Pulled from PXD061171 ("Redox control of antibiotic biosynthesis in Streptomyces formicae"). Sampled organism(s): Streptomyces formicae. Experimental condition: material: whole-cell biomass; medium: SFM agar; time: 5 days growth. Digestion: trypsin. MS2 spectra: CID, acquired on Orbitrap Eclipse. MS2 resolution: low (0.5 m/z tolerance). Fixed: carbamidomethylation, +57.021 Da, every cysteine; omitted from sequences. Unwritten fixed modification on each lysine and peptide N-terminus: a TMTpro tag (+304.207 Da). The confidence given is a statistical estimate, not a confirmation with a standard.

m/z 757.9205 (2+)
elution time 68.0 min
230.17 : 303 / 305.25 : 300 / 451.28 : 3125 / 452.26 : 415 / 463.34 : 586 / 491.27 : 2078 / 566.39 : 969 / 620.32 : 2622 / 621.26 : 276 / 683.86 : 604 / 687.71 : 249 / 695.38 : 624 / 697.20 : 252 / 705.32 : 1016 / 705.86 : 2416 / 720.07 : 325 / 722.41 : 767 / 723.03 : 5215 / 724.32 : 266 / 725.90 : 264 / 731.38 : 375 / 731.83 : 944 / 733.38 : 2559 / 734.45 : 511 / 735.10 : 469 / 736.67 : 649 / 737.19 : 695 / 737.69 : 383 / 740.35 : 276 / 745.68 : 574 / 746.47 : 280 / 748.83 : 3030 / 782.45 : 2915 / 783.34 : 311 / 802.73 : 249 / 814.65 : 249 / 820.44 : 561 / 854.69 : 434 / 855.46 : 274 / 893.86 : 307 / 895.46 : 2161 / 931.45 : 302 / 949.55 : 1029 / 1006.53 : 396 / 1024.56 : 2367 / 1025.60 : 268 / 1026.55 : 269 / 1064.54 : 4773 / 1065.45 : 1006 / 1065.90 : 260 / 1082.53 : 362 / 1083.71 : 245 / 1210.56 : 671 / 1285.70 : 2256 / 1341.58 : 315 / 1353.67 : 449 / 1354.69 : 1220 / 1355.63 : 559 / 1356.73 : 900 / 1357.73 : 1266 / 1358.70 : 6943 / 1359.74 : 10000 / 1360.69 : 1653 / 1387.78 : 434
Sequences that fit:
* WEISEDK [very strong, 99%]
Mods: only the fixed ones | Molecular formula: C56[13C]14H109N11[15N]4O21 | Monoisotopic mass: 1513.8274 Da | Share of listed intensity explained: 43% | Source protein: Putative secreted alkaline phosphatase (KY5_2046, A0A291Q6J6) | Location: 66-72 | Species: Streptomyces formicae | Observed mass: 1513.826 Da | Residues the ladder does not order: none
Explained peaks: 451.28 is y1, 452.26 is y1 M+1, 463.34 is a1, 491.27 is b1, 566.39 is y2, 620.32 is b2, 621.26 is b2 M+1, 695.38 is y3, 705.32 is a3, 733.38 is b3, 734.45 is b3 M+1, 748.83 is precursor-H2O^2+, 782.45 is y4, 783.34 is y4 M+1, 820.44 is b4, 895.46 is y5, 931.45 is b5-H2O, 949.55 is b5, 1006.53 is y6-H2O, 1024.56 is y6, 1025.60 is y6 M+1, 1064.54 is b6, 1065.45 is b6 M+1